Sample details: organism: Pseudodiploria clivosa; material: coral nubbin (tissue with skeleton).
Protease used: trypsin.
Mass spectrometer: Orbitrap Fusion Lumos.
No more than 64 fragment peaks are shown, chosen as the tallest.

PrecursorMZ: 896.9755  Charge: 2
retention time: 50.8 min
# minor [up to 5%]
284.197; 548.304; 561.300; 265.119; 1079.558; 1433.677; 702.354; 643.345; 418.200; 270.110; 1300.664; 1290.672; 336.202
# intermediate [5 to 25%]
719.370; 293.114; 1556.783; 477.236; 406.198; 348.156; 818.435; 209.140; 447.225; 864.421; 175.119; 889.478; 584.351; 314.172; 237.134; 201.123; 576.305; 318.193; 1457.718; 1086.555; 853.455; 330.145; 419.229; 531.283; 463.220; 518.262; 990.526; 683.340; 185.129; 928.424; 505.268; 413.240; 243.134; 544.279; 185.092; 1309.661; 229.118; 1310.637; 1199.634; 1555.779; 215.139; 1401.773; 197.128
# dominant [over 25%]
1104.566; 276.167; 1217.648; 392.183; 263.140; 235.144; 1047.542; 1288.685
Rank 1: VYELAIGGTAVGTGLN[Deamidated]TR
Probability correct: 99%
Theoretical neutral mass: 1791.9367 Da; Explained intensity: 69%; Stretches of unproven order: V1-Y2, G12-T13, G14-N16
Ion assignments:
mz,ion
175.119,y1+
276.167,y2+
561.300,y5+
719.370,y7+
818.435,y8+
889.478,y9+
990.526,y10+
1047.542,y11+
1104.566,y12+
1217.648,y13+
1288.685,y14+
1401.773,y15+
263.140,b2+
392.183,b3+
505.268,b4+
576.305,b5+
544.279,y5-NH3+
1086.555,y12-H2O+
1199.634,y13-H2O+
235.144,a2+
185.129,LA internal
201.123,LN[Deamidated]-CO internal
215.139,EL-CO internal
229.118,LN[Deamidated] internal
243.134,EL internal
265.119,YE-CO internal
293.114,YE internal
314.172,ELA internal
406.198,YEL internal
477.236,YELA internal